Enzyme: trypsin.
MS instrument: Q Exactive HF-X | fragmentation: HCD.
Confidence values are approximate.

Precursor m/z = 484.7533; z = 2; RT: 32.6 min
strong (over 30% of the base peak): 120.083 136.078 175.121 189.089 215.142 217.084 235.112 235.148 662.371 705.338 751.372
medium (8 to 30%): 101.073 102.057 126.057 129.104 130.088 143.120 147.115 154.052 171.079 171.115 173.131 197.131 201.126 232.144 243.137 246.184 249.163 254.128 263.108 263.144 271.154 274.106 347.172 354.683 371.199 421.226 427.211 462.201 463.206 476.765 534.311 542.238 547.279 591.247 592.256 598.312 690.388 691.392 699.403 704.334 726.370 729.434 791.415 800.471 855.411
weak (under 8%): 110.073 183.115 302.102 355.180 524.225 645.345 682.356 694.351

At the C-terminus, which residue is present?
Arginine, R.

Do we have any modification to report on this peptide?
Yes, it carries oxidation on M6.

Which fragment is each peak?
ion	m/z
y1 +R	175.12
y4 +IYM[Oxidation]	598.31
y5 +Q	726.37
y6 +E	855.41
b2 +LE	243.14
b3 +Q	371.20
y3-CH4SO	421.23
y4-CH4SO	534.31
y5-CH4SO	662.37
y5-NH3 2+	355.18
y6-CH4SO	791.42
a2	215.14
imm(Q)	101.07
imm(E)	102.06
imm(Y)	136.08

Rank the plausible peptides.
{"LEQIYM[Oxidation]R": "98%"}

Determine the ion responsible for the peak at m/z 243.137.
You are looking at b2 at m/z 243.137, which corresponds to the first 2 residues (LE), charge 1+.